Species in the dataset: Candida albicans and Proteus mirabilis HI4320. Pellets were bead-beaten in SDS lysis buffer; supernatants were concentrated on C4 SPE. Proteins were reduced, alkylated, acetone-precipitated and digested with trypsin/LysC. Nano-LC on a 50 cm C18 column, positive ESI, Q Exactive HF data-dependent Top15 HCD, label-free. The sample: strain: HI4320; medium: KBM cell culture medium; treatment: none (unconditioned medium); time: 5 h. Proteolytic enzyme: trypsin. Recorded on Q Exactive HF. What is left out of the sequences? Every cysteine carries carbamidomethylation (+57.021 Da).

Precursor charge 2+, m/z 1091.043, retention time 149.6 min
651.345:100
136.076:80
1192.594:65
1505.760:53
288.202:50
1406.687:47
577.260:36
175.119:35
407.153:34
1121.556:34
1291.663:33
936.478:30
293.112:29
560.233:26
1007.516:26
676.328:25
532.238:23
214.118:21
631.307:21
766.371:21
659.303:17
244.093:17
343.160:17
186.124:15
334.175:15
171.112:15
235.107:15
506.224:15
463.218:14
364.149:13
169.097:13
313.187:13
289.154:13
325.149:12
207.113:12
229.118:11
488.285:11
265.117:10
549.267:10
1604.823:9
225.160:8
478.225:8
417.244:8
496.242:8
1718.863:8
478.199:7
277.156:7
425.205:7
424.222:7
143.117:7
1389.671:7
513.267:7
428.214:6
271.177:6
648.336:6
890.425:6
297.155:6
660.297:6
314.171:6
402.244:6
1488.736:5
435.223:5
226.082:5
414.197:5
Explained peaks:
175.119: y(1)
288.202: y(2)
417.244: y(3)
488.285: y(4)
651.345: y(5)
766.371: y(6)
936.478: y(8)
1007.516: y(9)
1121.556: y(10)
1192.594: y(11)
1291.663: y(12)
1406.687: y(13)
1505.760: y(14)
1604.823: y(15)
1718.863: y(16)
171.112: b(2)
334.175: b(3)
463.218: b(4)
577.260: b(5)
676.328: b(6)
890.425: b(8)
271.177: y(2)-NH3
1389.671: y(13)-NH3
1488.736: y(14)-NH3
560.233: b(5)-NH3
659.303: b(6)-NH3
143.117: a(2)
435.223: a(4)
549.267: a(5)
648.336: a(6)
186.124: internal-NV-CO
207.113: internal-AY-CO
214.118: internal-NV
226.082: internal-EN-H2O
229.118: internal-ID
235.107: internal-AY
244.093: internal-EN
265.117: internal-YE-CO
293.112: internal-YE
313.187: internal-NVV
314.171: internal-VVD
325.149: internal-ENV-H2O
343.160: internal-ENV
364.149: internal-AYE
407.153: internal-YEN
428.214: internal-NVVD
506.224: internal-YENV
136.076: imm(Y)
Call: VAYENVVDVANAGIDYAELR
Certainty: very strong
Calculated monoisotopic mass: 2180.0750 Da | Bonds covered: 17 of 19 | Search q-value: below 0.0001 | Neutral mass: 2180.071 Da | Order taken from the database: V1-A2, G13-I14